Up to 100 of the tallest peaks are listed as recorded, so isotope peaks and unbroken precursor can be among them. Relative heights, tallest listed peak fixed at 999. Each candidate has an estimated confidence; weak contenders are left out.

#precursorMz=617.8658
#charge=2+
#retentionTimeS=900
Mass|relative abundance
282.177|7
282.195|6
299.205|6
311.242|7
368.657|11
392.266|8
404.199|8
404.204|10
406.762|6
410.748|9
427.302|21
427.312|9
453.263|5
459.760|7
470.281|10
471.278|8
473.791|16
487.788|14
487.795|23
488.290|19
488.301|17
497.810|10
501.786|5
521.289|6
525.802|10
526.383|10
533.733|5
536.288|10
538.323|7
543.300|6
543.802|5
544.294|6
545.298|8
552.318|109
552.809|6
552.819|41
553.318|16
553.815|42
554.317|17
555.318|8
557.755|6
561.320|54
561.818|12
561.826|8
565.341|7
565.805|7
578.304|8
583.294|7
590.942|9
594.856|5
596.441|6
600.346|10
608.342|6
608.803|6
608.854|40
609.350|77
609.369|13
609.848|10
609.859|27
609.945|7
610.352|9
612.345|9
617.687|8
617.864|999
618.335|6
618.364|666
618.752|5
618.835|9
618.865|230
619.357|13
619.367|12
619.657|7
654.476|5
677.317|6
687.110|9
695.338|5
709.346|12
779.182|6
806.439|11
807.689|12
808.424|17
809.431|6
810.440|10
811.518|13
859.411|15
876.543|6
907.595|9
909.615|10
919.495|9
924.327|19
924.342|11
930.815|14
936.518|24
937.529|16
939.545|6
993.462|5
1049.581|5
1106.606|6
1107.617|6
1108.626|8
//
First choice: KGLKVREYEL
Confidence: 99%
Formula: C56H95N15O16
Error: +7.2 ppm
Matched intensity: 80%
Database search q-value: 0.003
Protein's organism: Mus musculus
Measured neutral mass: 1233.717 Da
Annotated peaks: 282.177 b3-NH3 | 299.205 b3 | 427.302 b4 | 459.760 y7-H2O 2+ | 487.795 b8 2+ | 488.301 b8 2+ M+1 | 526.383 b5 | 543.300 b9-H2O 2+ | 543.802 b9-H2O 2+ M+1 | 545.298 y9-NH3 2+ | 552.318 b9 2+ | 552.819 b9 2+ M+1 | 553.318 b9 2+ M+2 | 553.815 y9 2+ | 554.317 y9 2+ M+1 | 608.854 precursor-H2O 2+ | 609.350 precursor-NH3 2+ | 609.848 precursor-NH3 2+ M+1 | 610.352 precursor-NH3 2+ M+2 | 617.864 precursor 2+ | 618.364 precursor 2+ M+1 | 618.865 precursor 2+ M+2 | 619.367 precursor 2+ M+3 | 709.346 y5 | 808.424 y6 | 809.431 y6 M+1 | 811.518 b7 | 919.495 y7-NH3 | 936.518 y7 | 937.529 y7 M+1 | 1049.581 y8 | 1106.606 y9 | 1107.617 y9 M+1

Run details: The sample derives from Mus musculus. Keep in mind that nobody digested this sample with a protease before measuring it. Spectrometer: timsTOF HT.